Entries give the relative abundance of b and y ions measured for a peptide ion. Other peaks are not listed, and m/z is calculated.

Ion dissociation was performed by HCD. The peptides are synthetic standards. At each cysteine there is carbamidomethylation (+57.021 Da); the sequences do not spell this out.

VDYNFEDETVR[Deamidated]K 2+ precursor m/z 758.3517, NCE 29
147.11 Th / 450 "y1"; 215.10 Th / 510 "b2"; 304.20 Th / 540 "y2"; 378.17 Th / 170 "b3";
492.21 Th / 180 "b4"; 639.28 Th / 180 "b5"; 651.30 Th / 180 "y10^2+"; 748.38 Th / 590 "y6";
877.43 Th / 1000 "y7"; 1024.49 Th / 840 "y8"; 1138.54 Th / 620 "y9"; 1301.60 Th / 160 "y10"

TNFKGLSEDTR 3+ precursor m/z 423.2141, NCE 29
175.12 Th / 130 "y1"; 216.10 Th / 40 "b2"; 246.13 Th / 20 "b4^2+"; 274.64 Th / 60 "b5^2+";
276.17 Th / 1000 "y2"; 304.14 Th / 60 "y5^2+"; 363.17 Th / 20 "b3"; 374.70 Th / 20 "b7^2+";
391.19 Th / 440 "y3"; 491.26 Th / 100 "b4"; 520.24 Th / 290 "y4"; 548.28 Th / 400 "b5";
607.27 Th / 800 "y5"; 661.37 Th / 160 "b6"; 720.35 Th / 70 "y6"; 748.40 Th / 20 "b7";
777.37 Th / 30 "y7"

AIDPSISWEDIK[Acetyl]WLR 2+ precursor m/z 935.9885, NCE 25
175.12 Th / 50 "y1"; 185.13 Th / 50 "b2"; 288.20 Th / 50 "y2"; 300.16 Th / 80 "b3";
397.21 Th / 10 "b4"; 474.28 Th / 110 "y3"; 484.24 Th / 60 "b5"; 597.32 Th / 120 "b6";
644.39 Th / 100 "y4"; 684.36 Th / 60 "b7"; 694.37 Th / 20 "y10^2+"; 757.47 Th / 50 "y5";
786.41 Th / 1000 "y12^2+"; 843.93 Th / 250 "y13^2+"; 870.44 Th / 30 "b8"; 872.50 Th / 100 "y6";
999.48 Th / 20 "b9"; 1001.54 Th / 170 "y7"; 1114.51 Th / 20 "b10"; 1187.62 Th / 220 "y8";
1227.59 Th / 10 "b11"; 1274.65 Th / 660 "y9"; 1387.74 Th / 80 "y10"; 1397.69 Th / 30 "b12";
1474.77 Th / 50 "y11"; 1571.82 Th / 90 "y12"; 1686.85 Th / 30 "y13"

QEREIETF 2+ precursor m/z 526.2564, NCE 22
166.09 Th / 770 "y1"; 258.11 Th / 20 "b2"; 267.13 Th / 890 "y2"; 393.19 Th / 180 "b6^2+";
396.18 Th / 80 "y3"; 443.72 Th / 620 "b7^2+"; 543.25 Th / 30 "b4"; 656.34 Th / 240 "b5";
785.38 Th / 1000 "b6"; 794.40 Th / 60 "y6"; 886.43 Th / 600 "b7"

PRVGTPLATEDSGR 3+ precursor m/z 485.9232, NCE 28
175.12 Th / 60 "y1"; 232.14 Th / 40 "y2"; 254.16 Th / 30 "b2"; 256.15 Th / 40 "b5^2+";
304.68 Th / 1000 "b6^2+"; 319.17 Th / 260 "y3"; 332.65 Th / 130 "y6^2+"; 361.22 Th / 190 "b7^2+";
368.17 Th / 20 "y7^2+"; 396.74 Th / 150 "b8^2+"; 410.25 Th / 20 "b4"; 434.20 Th / 450 "y4";
447.26 Th / 40 "b9^2+"; 473.24 Th / 50 "y9^2+"; 511.30 Th / 390 "b5"; 563.24 Th / 400 "y5";
664.29 Th / 550 "y6"; 721.44 Th / 280 "b7"; 735.33 Th / 450 "y7"; 792.47 Th / 140 "b8";
848.41 Th / 30 "y8"; 893.52 Th / 10 "b9"

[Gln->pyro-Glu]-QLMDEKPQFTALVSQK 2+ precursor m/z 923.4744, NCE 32
147.11 Th / 180 "y1"; 275.17 Th / 110 "y2"; 356.16 Th / 270 "b3"; 362.20 Th / 610 "y3";
461.27 Th / 270 "y4"; 471.19 Th / 410 "b4"; 559.81 Th / 120 "y10^2+"; 574.36 Th / 190 "y5";
600.23 Th / 70 "b5"; 601.28 Th / 70 "b10^2+"; 623.86 Th / 150 "y11^2+"; 636.80 Th / 20 "b11^2+";
645.39 Th / 110 "y6"; 688.38 Th / 130 "y12^2+"; 728.33 Th / 40 "b6"; 745.90 Th / 40 "y13^2+";
746.44 Th / 130 "y7"; 825.38 Th / 30 "b7"; 893.51 Th / 130 "y8"; 953.44 Th / 60 "b8";
1021.57 Th / 50 "y9"; 1118.62 Th / 1000 "y10"; 1201.56 Th / 40 "b10"; 1246.72 Th / 60 "y11";
1272.59 Th / 130 "b11"; 1385.68 Th / 100 "b12"; 1484.75 Th / 40 "b13"; 1490.78 Th / 40 "y13";
1571.78 Th / 20 "b14"

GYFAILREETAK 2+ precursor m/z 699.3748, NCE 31
147.11 Th / 889 "y1"; 218.15 Th / 556 "y2"; 221.09 Th / 556 "b2"; 319.20 Th / 444 "y3";
368.16 Th / 889 "b3"; 439.20 Th / 556 "b4"; 480.28 Th / 111 "y8^2+"; 515.80 Th / 333 "y9^2+";
552.28 Th / 222 "b5"; 589.33 Th / 1000 "y10^2+"; 670.86 Th / 222 "y11^2+"; 733.38 Th / 333 "y6";
846.47 Th / 889 "y7"; 959.55 Th / 667 "y8"; 1030.59 Th / 667 "y9"; 1079.55 Th / 444 "b9";
1177.66 Th / 333 "y10"; 1180.60 Th / 333 "b10"; 1251.64 Th / 556 "b11"

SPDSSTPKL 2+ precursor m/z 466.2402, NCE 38
132.10 Th / 80 "y1"; 185.09 Th / 420 "b2"; 260.20 Th / 280 "y2"; 300.12 Th / 380 "b3";
357.25 Th / 1000 "y3"; 387.15 Th / 120 "b4"; 422.72 Th / 180 "y8^2+"; 458.30 Th / 90 "y4";
474.18 Th / 20 "b5"; 545.33 Th / 50 "y5"; 575.23 Th / 20 "b6"; 632.36 Th / 220 "y6";
747.39 Th / 380 "y7"; 844.44 Th / 40 "y8"

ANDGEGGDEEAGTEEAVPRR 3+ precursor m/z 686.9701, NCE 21
186.09 Th / 220 "b2"; 301.11 Th / 150 "b3"; 358.14 Th / 40 "b4"; 487.18 Th / 150 "b5";
507.77 Th / 20 "y9^2+"; 543.29 Th / 30 "y10^2+"; 544.20 Th / 20 "b6"; 607.81 Th / 40 "y11^2+";
672.33 Th / 80 "y12^2+"; 729.84 Th / 60 "y13^2+"; 758.36 Th / 210 "y14^2+"; 786.87 Th / 1000 "y15^2+";
851.39 Th / 150 "y16^2+"; 879.90 Th / 340 "y17^2+"; 937.41 Th / 460 "y18^2+"

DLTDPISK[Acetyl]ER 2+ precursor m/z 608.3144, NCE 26
175.12 Th / 20 "y1"; 229.12 Th / 430 "b2"; 304.16 Th / 30 "y2"; 330.17 Th / 120 "b3";
386.22 Th / 510 "y6^2+"; 443.74 Th / 60 "y7^2+"; 445.19 Th / 130 "b4"; 474.27 Th / 40 "y3";
494.26 Th / 100 "y8^2+"; 542.25 Th / 20 "b5"; 550.80 Th / 10 "y9^2+"; 561.30 Th / 170 "y4";
655.33 Th / 20 "b6"; 674.38 Th / 60 "y5"; 771.44 Th / 1000 "y6"; 886.46 Th / 350 "y7";
987.51 Th / 340 "y8"

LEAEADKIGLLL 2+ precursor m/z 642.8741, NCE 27
132.10 Th / 90 "y1"; 243.13 Th / 940 "b2"; 245.19 Th / 340 "y2"; 314.17 Th / 240 "b3";
415.29 Th / 20 "y4"; 443.21 Th / 120 "b4"; 464.24 Th / 30 "b9^2+"; 514.25 Th / 50 "b5";
520.78 Th / 100 "b10^2+"; 521.81 Th / 50 "y10^2+"; 528.38 Th / 30 "y5"; 577.33 Th / 80 "b11^2+";
586.33 Th / 20 "y11^2+"; 629.28 Th / 70 "b6"; 656.47 Th / 70 "y6"; 757.37 Th / 40 "b7";
771.50 Th / 240 "y7"; 842.53 Th / 450 "y8"; 870.46 Th / 90 "b8"; 927.48 Th / 140 "b9";
971.58 Th / 290 "y9"; 1040.56 Th / 610 "b10"; 1042.61 Th / 1000 "y10"; 1153.65 Th / 110 "b11";
1171.66 Th / 80 "y11"

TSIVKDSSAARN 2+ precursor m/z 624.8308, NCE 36
133.06 Th / 40 "y1"; 189.09 Th / 260 "b2"; 302.17 Th / 300 "b3"; 360.20 Th / 20 "y3";
401.24 Th / 50 "b4"; 424.71 Th / 270 "y8^2+"; 431.24 Th / 80 "y4"; 474.25 Th / 130 "y9^2+";
518.27 Th / 90 "y5"; 530.79 Th / 50 "y10^2+"; 558.80 Th / 30 "b11^2+"; 574.31 Th / 50 "y11^2+";
605.30 Th / 570 "y6"; 644.36 Th / 30 "b6"; 720.33 Th / 1000 "y7"; 848.42 Th / 990 "y8";
947.49 Th / 610 "y9"; 1060.57 Th / 90 "y10"

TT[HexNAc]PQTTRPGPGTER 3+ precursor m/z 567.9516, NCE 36
175.12 Th / 360 "y1"; 485.76 Th / 40 "y9^2+"; 536.28 Th / 230 "y10^2+"; 559.28 Th / 80 "y5";
600.31 Th / 120 "y11^2+"; 648.84 Th / 1000 "y12^2+"; 713.36 Th / 360 "y7"; 1296.67 Th / 40 "y12"